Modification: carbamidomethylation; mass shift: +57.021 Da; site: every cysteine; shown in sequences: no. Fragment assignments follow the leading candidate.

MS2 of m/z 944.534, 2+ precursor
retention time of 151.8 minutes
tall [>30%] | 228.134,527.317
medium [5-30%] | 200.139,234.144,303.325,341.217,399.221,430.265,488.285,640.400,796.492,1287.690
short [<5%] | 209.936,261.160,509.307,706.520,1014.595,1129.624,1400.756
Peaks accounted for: {"y(2)": 234.144, "y(4)": 430.265, "y(5)": 527.317, "y(6)": 640.400, "y(8)": 796.492, "y(10)": 1014.595, "y(11)": 1129.624, "y(13)": 1287.690, "b(2)": 228.134, "b(3)": 341.217, "b(4)": 488.285, "y(5)-H2O": 509.307, "a(2)": 200.139, "int IF": 261.160}
First choice: NIIFLSADAFGVLPPVSK [near certain]
Matched intensity: 90%
Cleavages seen: 11 of 17
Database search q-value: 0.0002
Protein match: Phosphoenolpyruvate carboxykinase (ATP) (pckA, B9L7B9)

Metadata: Taxonomy: Nautilia sp. PV-1. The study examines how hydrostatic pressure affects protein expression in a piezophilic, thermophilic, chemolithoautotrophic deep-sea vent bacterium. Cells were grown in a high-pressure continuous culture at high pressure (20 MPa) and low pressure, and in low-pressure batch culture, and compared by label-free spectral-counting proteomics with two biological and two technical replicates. Digestion enzyme: trypsin. The spectra were recorded on Q Exactive HF.